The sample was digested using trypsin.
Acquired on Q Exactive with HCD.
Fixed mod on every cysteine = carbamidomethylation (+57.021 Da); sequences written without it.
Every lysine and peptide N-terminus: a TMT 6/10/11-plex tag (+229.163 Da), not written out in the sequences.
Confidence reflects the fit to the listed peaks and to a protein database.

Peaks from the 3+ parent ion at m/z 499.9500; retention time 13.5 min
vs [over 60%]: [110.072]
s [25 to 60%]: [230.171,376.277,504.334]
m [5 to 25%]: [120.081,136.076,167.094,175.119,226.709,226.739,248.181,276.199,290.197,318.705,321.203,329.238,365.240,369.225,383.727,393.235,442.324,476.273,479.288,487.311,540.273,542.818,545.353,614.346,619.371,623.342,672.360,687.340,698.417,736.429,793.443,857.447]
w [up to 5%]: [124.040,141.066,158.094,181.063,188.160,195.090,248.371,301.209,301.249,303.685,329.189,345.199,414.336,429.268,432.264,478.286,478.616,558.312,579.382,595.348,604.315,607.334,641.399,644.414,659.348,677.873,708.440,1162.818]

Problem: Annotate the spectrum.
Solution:
imm H	110.072
imm F	120.081
imm Y	136.076
int GH-CO	167.094
int GH	195.090
tag ion	230.171
y3^2	321.203
a1	365.240
y1	376.277
b1	393.235
b2-CH4SO	476.273
precursor-CH4SO^3	478.616
y2-NH3	487.311
y2	504.334
b2	540.273
b3-CH4SO	623.342
y3	641.399
a3	659.348
b3	687.340
y4	698.417
b4-CH4SO	736.429
b5-CH4SO	793.443
b5	857.447

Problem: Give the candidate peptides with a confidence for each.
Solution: YM(ox)FIGHQK (almost certain, 99%)

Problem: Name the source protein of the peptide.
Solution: Acetyl-coenzyme A carboxylase carboxyl transferase subunit alpha, chloroplastic (CAC3, Q9LD43), residues 202 to 209; the same sequence is also encoded elsewhere (other genes: 1).